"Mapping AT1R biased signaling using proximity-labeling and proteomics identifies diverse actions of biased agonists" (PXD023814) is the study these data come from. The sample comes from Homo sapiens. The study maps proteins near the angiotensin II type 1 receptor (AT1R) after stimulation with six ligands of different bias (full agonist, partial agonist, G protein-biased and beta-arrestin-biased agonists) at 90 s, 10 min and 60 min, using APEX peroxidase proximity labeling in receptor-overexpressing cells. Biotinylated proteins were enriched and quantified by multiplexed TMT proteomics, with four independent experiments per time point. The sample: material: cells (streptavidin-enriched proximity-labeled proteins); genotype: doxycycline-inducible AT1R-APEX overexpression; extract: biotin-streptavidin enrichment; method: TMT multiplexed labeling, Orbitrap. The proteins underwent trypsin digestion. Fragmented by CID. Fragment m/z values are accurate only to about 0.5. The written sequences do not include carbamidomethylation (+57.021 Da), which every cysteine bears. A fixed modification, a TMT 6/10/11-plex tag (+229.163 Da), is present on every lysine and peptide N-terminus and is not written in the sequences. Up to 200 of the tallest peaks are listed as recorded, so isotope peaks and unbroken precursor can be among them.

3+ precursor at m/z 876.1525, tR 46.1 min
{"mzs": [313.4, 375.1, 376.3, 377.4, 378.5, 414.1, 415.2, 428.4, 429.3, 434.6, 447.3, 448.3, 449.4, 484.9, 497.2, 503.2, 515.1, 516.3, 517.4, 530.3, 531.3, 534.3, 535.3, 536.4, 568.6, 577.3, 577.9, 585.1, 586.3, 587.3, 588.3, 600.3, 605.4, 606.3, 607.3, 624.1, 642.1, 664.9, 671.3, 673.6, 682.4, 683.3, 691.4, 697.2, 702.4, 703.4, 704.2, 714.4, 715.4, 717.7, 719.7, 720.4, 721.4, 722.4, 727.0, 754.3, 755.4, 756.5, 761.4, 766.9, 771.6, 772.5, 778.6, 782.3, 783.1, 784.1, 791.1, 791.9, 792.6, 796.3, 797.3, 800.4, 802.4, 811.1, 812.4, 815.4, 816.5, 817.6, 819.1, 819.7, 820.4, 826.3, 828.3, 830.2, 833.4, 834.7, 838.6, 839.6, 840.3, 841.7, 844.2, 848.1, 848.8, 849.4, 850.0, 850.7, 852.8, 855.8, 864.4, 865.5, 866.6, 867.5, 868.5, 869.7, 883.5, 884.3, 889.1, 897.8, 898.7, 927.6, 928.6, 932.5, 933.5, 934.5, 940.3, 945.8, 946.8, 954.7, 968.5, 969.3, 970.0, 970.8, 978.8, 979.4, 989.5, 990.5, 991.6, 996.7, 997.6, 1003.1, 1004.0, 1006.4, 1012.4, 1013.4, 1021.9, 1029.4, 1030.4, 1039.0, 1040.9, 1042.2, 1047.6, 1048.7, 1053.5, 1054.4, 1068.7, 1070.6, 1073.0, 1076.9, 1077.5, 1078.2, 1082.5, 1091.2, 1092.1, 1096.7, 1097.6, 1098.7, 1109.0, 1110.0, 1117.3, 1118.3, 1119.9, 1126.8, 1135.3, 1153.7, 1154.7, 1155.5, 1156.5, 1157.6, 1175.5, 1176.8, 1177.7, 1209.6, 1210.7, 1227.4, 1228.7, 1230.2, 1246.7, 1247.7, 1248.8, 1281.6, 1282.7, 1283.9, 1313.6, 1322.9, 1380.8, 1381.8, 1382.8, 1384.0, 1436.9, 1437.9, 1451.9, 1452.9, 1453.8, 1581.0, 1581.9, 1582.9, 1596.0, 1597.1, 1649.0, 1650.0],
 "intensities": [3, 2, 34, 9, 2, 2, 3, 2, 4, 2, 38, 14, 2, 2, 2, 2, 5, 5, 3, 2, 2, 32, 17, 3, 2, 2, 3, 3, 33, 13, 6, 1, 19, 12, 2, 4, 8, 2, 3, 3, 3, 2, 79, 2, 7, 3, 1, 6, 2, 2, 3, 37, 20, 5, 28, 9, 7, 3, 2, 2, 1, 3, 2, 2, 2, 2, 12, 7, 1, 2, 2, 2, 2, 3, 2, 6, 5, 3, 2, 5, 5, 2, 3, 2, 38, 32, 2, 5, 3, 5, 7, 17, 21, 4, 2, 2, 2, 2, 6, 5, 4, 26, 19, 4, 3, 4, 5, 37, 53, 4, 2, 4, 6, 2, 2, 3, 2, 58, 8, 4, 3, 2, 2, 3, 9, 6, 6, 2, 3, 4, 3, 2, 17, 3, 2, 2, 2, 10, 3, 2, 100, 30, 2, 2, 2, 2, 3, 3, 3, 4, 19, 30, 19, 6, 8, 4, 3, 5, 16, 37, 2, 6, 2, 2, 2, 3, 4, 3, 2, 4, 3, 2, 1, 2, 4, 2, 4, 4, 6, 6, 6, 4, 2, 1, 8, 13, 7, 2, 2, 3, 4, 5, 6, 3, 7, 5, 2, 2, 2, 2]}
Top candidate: PTSAPAITQGQVAEGGVLDASAK
Est. probability: 99%
Modified residues: only the fixed ones; Theoretical neutral mass: 2625.4379 Da; Explained intensity: 31%; Bond coverage: 18 of 22; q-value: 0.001; Protein: Protein 4.1 (EPB41, P11171); Location: 558-580; Neutral mass: 2625.436 Da; Residues the ladder does not order: P1-T2, S3-A4, P5-A6, G10-Q11
Ions assigned:
* 833.4 = y6
* 447.3 = y2
* 720.4 = y5
* 897.8 = b17²⁺
* 376.3 = y1
* 586.3 = b4
* 534.3 = y3
* 867.5 = b7
* 721.4 = y5 isotope
* 605.4 = y4
* 848.1 = b16²⁺
* 1117.3 = b22-H2O²⁺
* 448.3 = y2 isotope
* 587.3 = b4 isotope
* 791.1 = b14²⁺
* 377.4 = y1 isotope
* 754.3 = b6
* 989.5 = y8
* 1380.8 = b12
* 968.5 = b8
* 702.4 = y5-H2O
* 990.5 = y8 isotope
* 1281.6 = b11
* 1096.7 = b9
* 1246.7 = y11
* 1451.9 = b13
* 969.3 = b8 isotope
* 932.5 = y7
* 429.3 = y2-H2O
* 428.4 = b2